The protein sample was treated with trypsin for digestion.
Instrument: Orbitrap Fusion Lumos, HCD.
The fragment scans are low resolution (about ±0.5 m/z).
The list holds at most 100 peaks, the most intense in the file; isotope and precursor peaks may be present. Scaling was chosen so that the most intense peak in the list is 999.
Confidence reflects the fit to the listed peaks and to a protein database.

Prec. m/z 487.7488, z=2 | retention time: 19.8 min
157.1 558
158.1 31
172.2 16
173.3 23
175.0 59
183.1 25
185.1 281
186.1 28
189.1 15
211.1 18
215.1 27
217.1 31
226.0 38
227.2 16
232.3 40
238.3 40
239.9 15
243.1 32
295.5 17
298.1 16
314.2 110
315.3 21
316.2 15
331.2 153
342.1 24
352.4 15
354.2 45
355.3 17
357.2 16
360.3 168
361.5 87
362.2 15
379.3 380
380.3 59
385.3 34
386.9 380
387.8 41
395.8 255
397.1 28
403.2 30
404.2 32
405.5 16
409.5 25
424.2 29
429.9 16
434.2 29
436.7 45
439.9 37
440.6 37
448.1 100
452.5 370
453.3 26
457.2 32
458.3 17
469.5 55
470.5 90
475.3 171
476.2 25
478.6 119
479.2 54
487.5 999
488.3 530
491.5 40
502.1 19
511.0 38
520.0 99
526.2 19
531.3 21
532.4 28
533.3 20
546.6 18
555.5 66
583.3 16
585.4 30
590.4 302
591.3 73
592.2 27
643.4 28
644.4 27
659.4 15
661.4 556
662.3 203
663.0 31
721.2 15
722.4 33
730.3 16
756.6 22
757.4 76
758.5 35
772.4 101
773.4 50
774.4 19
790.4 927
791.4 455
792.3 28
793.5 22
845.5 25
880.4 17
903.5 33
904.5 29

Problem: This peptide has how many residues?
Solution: 9 residues long.

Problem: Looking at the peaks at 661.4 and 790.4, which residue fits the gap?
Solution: The observed gap, 129.0, agrees with the residue mass of glutamate (E), 129.0.

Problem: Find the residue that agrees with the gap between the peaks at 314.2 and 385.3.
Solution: With a residue mass of 71.0, alanine (A) matches the gap of 71.1.

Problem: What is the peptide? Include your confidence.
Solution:
#1 ALEADDKGR [0.99]

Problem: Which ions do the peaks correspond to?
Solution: a2 or y1-18 157.1; b2 185.1; y2 232.3; b3 314.2; y6^2 331.2; y3 360.3; b4 385.3; y7^2 395.8; y8^2 452.5; y4 475.3; y4 13C 476.2; prec-18^2 478.6; y5 590.4; y5 13C 591.3; y6-18 643.4; y6 661.4; y6 13C 662.3; y7-18 or a8 772.4; y7 790.4; y7 13C 791.4; y8 903.5

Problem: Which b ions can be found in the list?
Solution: b2, b3 and b4.

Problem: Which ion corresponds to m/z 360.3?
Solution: That's y3 at m/z 360.3, in other words the last 3 residues (KGR), charge 1+.

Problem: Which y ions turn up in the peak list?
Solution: y2, y3, y4, y5, y6, y7 and y8.